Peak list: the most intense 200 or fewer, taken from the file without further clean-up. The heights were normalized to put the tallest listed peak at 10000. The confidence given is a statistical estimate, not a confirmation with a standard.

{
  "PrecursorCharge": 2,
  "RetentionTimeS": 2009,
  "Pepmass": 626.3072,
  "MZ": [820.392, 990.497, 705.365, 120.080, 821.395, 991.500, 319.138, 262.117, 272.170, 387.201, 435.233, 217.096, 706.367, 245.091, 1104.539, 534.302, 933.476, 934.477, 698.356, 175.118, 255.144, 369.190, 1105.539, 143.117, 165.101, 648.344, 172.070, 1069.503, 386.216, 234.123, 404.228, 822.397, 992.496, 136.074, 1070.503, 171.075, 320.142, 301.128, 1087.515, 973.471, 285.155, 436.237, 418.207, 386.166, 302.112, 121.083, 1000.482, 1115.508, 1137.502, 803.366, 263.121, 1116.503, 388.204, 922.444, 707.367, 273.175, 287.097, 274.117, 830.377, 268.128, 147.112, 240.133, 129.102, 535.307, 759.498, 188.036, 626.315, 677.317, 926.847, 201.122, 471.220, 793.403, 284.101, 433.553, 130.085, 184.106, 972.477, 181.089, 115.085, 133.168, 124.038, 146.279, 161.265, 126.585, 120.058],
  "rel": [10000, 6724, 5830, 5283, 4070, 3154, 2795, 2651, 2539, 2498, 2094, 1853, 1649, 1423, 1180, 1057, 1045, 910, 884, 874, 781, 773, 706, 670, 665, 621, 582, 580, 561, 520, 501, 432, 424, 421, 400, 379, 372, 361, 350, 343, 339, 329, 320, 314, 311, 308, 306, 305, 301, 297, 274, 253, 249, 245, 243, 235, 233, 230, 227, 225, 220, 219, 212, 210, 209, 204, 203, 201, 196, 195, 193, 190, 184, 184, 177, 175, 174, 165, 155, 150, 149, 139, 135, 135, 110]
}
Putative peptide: FNGIDGNVYPR, 0.99
Error: -3.6 ppm
Share of listed intensity explained: 79%
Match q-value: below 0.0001
Protein: SusC-like TonB-dependent receptor (Fjoh_1405, A5FK31)
Protein positions: 971-981
Precursor neutral mass: 1250.600 Da
Interpreted peaks:
120.080,Imm-F
121.083,Imm-F M+1
136.074,Imm-Y
172.070,internal-NG
175.118,y1
234.123,a2
245.091,b2-NH3
255.144,y2-NH3
262.117,b2
263.121,b2 M+1
272.170,y2
273.175,y2 M+1
285.155,internal-NGI
287.097,internal-DGN
301.128,b3-H2O
302.112,b3-NH3
319.138,b3
320.142,b3 M+1
386.166,internal-DGNV
418.207,y3-NH3
435.233,y3
436.237,y3 M+1
534.302,y4
535.307,y4 M+1
648.344,y5
705.365,y6
706.367,y6 M+1
707.367,y6 M+2
803.366,y7-NH3
820.392,y7
821.395,y7 M+1
822.397,y7 M+2
933.476,y8
934.477,y8 M+1
973.471,y9-NH3
990.497,y9
991.500,y9 M+1
992.496,y9 M+2
1087.515,y10-NH3
1104.539,y10
1105.539,y10 M+1

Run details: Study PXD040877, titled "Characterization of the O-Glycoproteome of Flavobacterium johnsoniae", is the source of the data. The origin of the sample is Flavobacterium johnsoniae UW101. Experimental condition: strain: UW101; extract: SDS-PAGE gel bands, trypsin digest. Protein digestion was performed with trypsin. What were the spectra measured on? Orbitrap Fusion Lumos.